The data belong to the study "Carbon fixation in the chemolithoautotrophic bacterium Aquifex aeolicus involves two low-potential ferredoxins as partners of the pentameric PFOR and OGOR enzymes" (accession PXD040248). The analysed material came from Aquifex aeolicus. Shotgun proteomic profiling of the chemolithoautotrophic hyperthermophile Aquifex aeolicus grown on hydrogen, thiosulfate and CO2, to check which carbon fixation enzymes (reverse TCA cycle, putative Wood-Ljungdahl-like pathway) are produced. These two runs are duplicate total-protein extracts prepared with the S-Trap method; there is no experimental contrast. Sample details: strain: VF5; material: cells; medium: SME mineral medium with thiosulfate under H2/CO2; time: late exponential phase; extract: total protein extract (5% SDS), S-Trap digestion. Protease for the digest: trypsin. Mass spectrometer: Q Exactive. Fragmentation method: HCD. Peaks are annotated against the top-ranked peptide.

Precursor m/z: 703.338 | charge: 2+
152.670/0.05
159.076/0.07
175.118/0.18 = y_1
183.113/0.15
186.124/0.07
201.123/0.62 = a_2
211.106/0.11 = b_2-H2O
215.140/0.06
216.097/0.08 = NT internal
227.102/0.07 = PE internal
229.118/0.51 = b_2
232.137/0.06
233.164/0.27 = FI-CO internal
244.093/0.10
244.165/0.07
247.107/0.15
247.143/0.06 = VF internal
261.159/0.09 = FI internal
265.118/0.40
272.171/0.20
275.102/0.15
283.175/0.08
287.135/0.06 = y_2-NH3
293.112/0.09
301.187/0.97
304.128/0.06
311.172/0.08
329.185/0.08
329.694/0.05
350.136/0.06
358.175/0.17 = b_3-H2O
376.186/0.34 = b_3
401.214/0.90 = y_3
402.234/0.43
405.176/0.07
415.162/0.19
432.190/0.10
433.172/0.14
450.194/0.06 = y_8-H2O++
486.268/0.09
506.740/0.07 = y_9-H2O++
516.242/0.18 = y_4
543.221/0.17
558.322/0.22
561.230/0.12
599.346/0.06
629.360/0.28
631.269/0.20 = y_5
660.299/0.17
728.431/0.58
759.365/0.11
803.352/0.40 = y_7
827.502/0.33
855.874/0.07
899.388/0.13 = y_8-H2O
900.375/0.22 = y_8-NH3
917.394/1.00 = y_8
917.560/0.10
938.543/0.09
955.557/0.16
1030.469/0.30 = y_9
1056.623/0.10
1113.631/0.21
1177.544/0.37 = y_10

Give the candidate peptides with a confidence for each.
EVFINTADDPER
ID confidence: 90%
Alternative assignments: none found

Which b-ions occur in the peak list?
b2 and b3.